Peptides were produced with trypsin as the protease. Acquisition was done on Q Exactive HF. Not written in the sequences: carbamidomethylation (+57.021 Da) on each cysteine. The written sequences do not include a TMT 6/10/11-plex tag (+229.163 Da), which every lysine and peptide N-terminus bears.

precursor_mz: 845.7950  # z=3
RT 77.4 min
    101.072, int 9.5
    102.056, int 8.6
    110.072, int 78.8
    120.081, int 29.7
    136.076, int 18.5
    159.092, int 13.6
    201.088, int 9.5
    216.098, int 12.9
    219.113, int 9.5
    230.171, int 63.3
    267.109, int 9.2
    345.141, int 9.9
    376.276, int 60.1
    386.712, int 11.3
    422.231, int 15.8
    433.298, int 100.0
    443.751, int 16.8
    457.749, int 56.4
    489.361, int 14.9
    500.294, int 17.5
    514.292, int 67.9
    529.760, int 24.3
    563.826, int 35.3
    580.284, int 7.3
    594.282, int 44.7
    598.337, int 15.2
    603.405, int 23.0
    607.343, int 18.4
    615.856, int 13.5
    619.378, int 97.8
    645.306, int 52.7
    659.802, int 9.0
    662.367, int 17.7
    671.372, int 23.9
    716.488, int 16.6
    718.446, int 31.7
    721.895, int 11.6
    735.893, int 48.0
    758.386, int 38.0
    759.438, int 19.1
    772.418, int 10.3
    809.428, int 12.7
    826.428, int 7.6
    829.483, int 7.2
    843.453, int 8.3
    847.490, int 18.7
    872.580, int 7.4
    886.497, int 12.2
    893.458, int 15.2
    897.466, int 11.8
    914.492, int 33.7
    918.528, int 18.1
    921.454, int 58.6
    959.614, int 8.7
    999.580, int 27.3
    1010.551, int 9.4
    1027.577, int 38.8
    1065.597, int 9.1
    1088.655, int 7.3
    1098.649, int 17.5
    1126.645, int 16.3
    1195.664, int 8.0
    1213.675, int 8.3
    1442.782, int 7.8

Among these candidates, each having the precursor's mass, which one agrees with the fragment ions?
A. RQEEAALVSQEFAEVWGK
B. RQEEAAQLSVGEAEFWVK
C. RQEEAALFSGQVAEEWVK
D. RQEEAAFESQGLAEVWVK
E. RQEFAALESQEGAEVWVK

Chosen: A (RQEEAALVSQEFAEVWGK).

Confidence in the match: 0.99
Marked peaks:
- 101.072: imm(Q)
- 102.056: imm(E)
- 120.081: imm(F)
- 159.092: imm(W)
- 201.088: internal-EA
- 216.098: internal-SQ
- 219.113: internal-FA
- 230.171: tag ion
- 345.141: internal-SQE
- 376.276: y1
- 386.712: b4++
- 422.231: b5++
- 433.298: y2
- 457.749: b6++
- 514.292: b7++
- 563.826: b8++
- 598.337: b9-H2O++
- 607.343: b9++
- 619.378: y3
- 662.367: b10-H2O++
- 671.372: b10++
- 718.446: y4
- 735.893: b11++
- 772.418: b4
- 809.428: b12++
- 826.428: b5-NH3
- 829.483: y5-H2O
- 843.453: b5
- 847.490: y5
- 886.497: a6
- 897.466: b6-NH3
- 914.492: b6
- 918.528: y6
- 999.580: a7
- 1010.551: b7-NH3
- 1027.577: b7
- 1065.597: y7
- 1098.649: a8
- 1126.645: b8
- 1195.664: b9-H2O
- 1213.675: b9